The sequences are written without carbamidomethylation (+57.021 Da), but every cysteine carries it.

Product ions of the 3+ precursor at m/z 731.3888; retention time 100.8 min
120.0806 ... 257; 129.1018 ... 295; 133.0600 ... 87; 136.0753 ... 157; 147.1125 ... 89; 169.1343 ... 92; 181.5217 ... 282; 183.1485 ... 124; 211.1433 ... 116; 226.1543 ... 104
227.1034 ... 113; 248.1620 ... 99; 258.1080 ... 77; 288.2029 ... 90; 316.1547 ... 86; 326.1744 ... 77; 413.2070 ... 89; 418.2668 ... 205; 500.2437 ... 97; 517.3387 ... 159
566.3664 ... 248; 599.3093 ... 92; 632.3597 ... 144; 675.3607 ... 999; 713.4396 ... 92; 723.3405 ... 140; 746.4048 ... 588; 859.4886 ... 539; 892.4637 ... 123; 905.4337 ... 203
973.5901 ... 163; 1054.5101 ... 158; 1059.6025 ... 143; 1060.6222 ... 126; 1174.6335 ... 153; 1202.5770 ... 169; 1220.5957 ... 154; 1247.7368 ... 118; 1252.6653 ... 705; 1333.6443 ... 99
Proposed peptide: LKDYQEQIDSLLNDVGLTK
Match confidence: near certain
Modified residues: none
Chemical formula: C96H158N24O34
Mass error: +3.3 ppm
Share of listed intensity explained: 42%
Bonds covered: 11 of 18
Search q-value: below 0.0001
Protein match: Myosin heavy chain, putative (TGME49_208370, S8FC47)
Position in protein: 855-873
Species: Toxoplasma gondii
Annotated peaks:
129.1018,y1-H2O+
136.0753,imm. Y
147.1125,y1+
248.1620,y2+
316.1547,b5-NH3++
418.2668,y4+
517.3387,y5+
632.3597,y6+
746.4048,y7+
859.4886,y8+
905.4337,b7+
1059.6025,y10+
1174.6335,y11+
1202.5770,b10-H2O+
1220.5957,b10+
1333.6443,b11+

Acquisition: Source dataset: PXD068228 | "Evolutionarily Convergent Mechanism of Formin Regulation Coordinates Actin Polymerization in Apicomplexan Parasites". Source organism: Toxoplasma gondii ME49. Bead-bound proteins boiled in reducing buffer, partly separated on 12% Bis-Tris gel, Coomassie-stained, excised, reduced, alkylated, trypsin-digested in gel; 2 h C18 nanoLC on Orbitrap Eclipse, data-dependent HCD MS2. Conditions of this sample: strain: ME49; extract: in-gel tryptic digest. For digestion, trypsin was used. MS instrument: Orbitrap Eclipse.